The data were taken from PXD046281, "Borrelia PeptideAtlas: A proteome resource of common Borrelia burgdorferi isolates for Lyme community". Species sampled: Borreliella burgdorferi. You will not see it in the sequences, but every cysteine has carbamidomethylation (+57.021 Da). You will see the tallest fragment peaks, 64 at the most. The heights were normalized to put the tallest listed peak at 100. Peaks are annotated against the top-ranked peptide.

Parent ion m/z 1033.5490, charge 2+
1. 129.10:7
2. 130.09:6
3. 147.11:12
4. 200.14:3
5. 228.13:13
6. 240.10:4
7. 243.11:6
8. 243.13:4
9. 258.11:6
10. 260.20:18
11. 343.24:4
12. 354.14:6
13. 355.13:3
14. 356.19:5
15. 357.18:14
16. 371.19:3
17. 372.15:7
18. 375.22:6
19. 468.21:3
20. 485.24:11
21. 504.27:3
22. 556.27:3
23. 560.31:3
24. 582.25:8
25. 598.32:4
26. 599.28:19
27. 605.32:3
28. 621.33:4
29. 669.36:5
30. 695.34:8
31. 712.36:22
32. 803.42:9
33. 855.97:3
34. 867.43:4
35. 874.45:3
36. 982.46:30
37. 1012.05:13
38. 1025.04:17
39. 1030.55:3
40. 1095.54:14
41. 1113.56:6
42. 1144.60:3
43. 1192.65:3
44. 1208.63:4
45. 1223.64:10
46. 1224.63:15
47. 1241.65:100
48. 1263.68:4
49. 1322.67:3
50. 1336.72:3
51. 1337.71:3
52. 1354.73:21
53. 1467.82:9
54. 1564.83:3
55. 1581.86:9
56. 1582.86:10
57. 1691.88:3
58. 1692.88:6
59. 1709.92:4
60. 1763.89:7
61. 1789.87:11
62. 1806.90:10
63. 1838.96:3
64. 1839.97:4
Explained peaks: 129.10 y(1)-H2O, 130.09 y(1)-NH3, 147.11 y(1), 200.14 int NL-CO, 228.13 int NL, 243.13 int IE, 260.20 y(2), 357.18 int Q(+0.98)NL, 371.19 int APTT, 375.22 y(3), 504.27 y(4), 582.25 b(5)-NH3, 599.28 b(5), 605.32 y(5), 621.33 y(11)(2+), 669.36 y(12)-NH3(2+), 695.34 b(6)-NH3, 712.36 b(6), 803.42 y(7), 855.97 y(15)(2+), 874.45 y(8), 1025.04 precursor-NH3(2+), 1030.55 y(9), 1144.60 y(10), 1192.65 b(10), 1223.64 y(11)-H2O, 1224.63 y(11)-NH3, 1241.65 y(11), 1263.68 b(11), 1336.72 y(12)-H2O, 1337.71 y(12)-NH3, 1354.73 y(12), 1467.82 y(13), 1564.83 y(14)-NH3, 1581.86 y(14), 1582.86 y(14) M+1, 1691.88 b(15), 1692.88 y(15)-H2O, 1789.87 b(16)-NH3, 1806.90 b(16), 1839.97 y(16)
First choice: (+42.01)-AIEQ(+0.98)NLIPNRAPTTEDLK
Confidence: 70%
Not ruled out: (+42.01)-AIEQN(+0.98)LIPNRAPTTEDLK 25%
Positional isomers that this scan does not fully resolve.